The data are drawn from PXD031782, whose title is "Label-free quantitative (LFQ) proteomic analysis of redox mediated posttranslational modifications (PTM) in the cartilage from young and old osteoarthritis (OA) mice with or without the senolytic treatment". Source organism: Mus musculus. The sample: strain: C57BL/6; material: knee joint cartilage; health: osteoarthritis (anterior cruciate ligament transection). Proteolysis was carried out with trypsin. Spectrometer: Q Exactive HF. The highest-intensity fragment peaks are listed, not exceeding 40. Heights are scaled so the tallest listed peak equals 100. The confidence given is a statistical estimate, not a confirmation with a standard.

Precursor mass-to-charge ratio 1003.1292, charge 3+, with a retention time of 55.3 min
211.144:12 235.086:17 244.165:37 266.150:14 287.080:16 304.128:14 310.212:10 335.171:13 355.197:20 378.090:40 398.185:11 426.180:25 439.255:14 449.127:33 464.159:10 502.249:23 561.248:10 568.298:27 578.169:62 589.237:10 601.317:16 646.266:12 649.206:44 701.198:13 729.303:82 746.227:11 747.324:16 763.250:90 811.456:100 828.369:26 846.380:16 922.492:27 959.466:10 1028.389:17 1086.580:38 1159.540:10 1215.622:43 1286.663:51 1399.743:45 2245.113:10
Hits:
* (+57.02)-C(+57.02)C(+57.02)AEANPPAC(+57.02)YGTVLAEFQPLVEEPK | 90%
Molecular formula: C130H199N33O43S3
Precursor error: +3.2 ppm
Precursor neutral mass: 3006.366 Da
Explained peaks: y2 244.17 | y4 502.25 | y5 601.32 | y7 811.46 | y9 1086.58 | y10 1215.62 | y11 1286.66 | y12 1399.74 | y20 2245.11 | b2 378.09 | b3 449.13 | b4 578.17 | b5 649.21 | b6 763.25 | b9 1028.39 | y3-H2O 355.20 | y8-NH3 922.49 | b6-NH3 746.23 | int(PL) 211.14 | int(PPA) 266.15 | int(PLV) 310.21 | int(PPAC(+57.02)) 426.18 | int(PLVE) 439.26 | int(PLVEE) 568.30 | int(PPAC(+57.02)YG) 646.27